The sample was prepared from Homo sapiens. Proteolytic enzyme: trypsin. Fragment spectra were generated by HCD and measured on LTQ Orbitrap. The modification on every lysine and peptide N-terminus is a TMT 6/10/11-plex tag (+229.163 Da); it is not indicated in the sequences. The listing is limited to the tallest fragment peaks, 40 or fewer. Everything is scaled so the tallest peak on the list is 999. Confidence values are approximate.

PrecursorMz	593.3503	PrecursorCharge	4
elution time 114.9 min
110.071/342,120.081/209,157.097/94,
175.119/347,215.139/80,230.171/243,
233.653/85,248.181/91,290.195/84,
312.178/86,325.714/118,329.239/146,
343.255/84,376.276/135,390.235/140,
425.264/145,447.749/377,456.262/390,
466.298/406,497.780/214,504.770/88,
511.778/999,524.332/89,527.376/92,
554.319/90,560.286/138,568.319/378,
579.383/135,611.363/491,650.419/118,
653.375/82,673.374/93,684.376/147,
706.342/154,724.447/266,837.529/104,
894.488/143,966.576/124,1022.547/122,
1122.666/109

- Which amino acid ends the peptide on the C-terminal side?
  R, arginine.

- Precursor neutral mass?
  A neutral mass of 2369.372 Da follows from (m/z − 1.00728) × 4.

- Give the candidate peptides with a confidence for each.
  VHIAEDQLIGVELLSVLHR, 0.99

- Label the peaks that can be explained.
  511.78: b7++; 611.36: y5; 466.30: b2; 568.32: b8++; 447.75: b6++; 175.12: y1; 110.07: imm H; 724.45: y6; 230.17: intact tag; 329.24: b1; 425.26: y3; 894.49: b6; 390.24: b5++; 579.38: b3; 966.58: y8; 1022.55: b7; 650.42: b4; 325.71: b4++; 1122.67: y10; 837.53: y7; 157.10: internal GV; 524.33: y4; 312.18: y2; 233.65: b2++; 290.20: b3++; 653.38: b10++

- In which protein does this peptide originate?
  HEAT repeat-containing protein 5B (HEATR5B, Q9P2D3), residues 1629 to 1647.

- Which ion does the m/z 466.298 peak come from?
  m/z 466.298 is b2: the first 2 residues (VH), charge 1+.

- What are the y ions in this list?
  y1, y2, y3, y4, y5, y6, y7, y8 and y10.